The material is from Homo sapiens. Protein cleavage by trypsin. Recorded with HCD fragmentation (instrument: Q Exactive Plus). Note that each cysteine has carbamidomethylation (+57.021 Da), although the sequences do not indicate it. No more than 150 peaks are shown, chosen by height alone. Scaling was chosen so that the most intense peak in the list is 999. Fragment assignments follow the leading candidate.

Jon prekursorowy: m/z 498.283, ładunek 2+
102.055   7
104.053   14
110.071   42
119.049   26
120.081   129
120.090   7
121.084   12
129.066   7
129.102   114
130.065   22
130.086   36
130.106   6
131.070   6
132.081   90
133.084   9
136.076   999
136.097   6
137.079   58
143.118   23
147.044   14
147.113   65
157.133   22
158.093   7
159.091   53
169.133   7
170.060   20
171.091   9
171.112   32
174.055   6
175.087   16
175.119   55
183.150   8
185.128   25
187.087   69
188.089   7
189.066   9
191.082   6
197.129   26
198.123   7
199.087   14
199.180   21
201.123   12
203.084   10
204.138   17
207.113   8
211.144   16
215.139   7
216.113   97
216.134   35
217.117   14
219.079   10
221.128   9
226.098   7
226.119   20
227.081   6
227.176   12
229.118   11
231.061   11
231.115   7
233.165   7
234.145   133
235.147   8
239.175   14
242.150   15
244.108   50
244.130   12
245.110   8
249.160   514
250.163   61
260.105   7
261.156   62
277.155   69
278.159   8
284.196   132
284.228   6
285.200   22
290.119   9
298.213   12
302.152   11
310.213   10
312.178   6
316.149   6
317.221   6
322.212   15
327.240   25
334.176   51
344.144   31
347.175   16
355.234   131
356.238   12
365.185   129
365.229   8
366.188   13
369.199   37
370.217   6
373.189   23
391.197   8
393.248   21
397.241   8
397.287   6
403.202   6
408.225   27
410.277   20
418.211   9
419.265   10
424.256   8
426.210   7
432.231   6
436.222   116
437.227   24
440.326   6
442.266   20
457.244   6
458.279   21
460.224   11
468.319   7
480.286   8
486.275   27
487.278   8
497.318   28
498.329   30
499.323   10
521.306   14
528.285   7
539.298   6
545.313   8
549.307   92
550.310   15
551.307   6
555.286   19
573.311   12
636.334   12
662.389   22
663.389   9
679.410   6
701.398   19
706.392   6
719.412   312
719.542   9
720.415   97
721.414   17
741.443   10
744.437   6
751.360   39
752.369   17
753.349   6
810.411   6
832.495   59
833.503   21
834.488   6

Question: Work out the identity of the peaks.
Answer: y1 +K = 147.113, y2 +S = 234.145, y3 +M = 365.185, y4 +A = 436.222, y5 +L = 549.307, y6 +L = 662.389, y7 +G = 719.412, y8 +L = 832.495, b2 +YL = 277.155, b3 +G = 334.176, y1-H2O = 129.102, y1-NH3 = 130.086, y2-H2O = 216.134, y3-H2O = 347.175, y4-H2O = 418.211, y7-H2O = 701.398, a2 = 249.160, LG-CO internal = 143.118, LA-CO internal = 157.133, LG internal = 171.112, LA internal = 185.128, LL-CO internal = 199.180, AM internal = 203.084, MS internal = 219.079, LL internal = 227.176, LGL internal = 284.196, AMS internal = 290.119, LLA internal = 298.213, GLLA internal = 355.234, LAMS internal = 403.202, immonium M = 104.053, immonium Y = 136.076, y1-H2O M+1 = 130.106, immonium Y M+1 = 137.079, y2 M+1 = 235.147, a2 M+1 = 250.163, b2 M+1 = 278.159, LGL internal M+1 = 285.200, GLLA internal M+1 = 356.238, y3 M+1 = 366.188, y4 M+1 = 437.227, y5 M+1 = 550.310, y6 M+1 = 663.389, y7 M+1 = 720.415, y7 M+2 = 721.414, y8 M+1 = 833.503

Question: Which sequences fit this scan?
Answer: YLGLLAMSK [near certain, 99%]

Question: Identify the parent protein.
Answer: AP-3 complex subunit delta-1 (AP3D1, O14617), residues 321 to 329.